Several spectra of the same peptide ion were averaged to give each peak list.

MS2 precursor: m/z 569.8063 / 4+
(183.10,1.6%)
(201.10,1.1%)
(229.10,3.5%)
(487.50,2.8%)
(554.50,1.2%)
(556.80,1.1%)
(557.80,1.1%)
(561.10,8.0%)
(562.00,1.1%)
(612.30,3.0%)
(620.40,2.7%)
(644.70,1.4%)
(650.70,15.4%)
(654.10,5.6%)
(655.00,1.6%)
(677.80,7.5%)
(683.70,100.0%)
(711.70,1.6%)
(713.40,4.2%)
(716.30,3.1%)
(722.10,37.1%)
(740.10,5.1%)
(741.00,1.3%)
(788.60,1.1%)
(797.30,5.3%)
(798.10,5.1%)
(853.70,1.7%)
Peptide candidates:
* LDVDKLNGDWFSIVVASNKR, probability 99%
Formula: C102H162N28O31
Calculated mass: 2275.1961 Da
Bond coverage: 8 of 19
Residues whose order the peaks leave open: K5-L6, G8-D9, F11-R20
Peak annotations:
229.10,b2
561.10,y10 2+
612.30,y16 3+
650.70,y17 3+
654.10,y11 2+
683.70,y18 3+
722.10,y19 3+
740.10,y13 2+
797.30,y14 2+

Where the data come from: Biological source: Rattus norvegicus. Dissociation method: CID. The fragment scans are low resolution (about ±0.5 m/z).